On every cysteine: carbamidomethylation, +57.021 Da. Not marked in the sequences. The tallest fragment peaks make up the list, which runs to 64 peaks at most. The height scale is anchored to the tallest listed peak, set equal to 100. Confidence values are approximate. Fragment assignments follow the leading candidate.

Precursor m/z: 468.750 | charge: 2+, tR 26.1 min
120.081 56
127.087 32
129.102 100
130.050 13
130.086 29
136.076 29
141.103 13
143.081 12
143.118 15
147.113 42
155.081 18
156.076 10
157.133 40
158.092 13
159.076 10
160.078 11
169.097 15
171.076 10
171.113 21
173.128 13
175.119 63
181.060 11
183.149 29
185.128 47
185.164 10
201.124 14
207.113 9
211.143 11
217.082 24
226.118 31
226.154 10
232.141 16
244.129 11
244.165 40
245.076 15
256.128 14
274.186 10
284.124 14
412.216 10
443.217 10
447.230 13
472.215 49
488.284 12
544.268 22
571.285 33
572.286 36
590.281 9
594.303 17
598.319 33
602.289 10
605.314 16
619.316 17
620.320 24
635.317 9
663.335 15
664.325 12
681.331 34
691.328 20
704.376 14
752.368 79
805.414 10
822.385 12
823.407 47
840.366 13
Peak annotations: imm F (120.081); a2 (157.133); y1-NH3 (158.092); y1 (175.119); b2 (185.128); y2 (232.141); y4 (447.230); y5 (594.303); y6 (681.331); y7 (752.368); y8 (823.407)
Best match: IAASFQSGR
Match probability: 0.99
Formula: C40H65N13O13
Share of listed intensity explained: 29%
Precursor neutral mass: 935.485 Da

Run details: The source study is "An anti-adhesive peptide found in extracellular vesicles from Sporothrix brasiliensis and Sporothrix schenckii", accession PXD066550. Sample organism: Sporothrix sp. Peptides were generated by digestion with trypsin. Mass spectrometer Orbitrap Exploris 480, fragmentation HCD.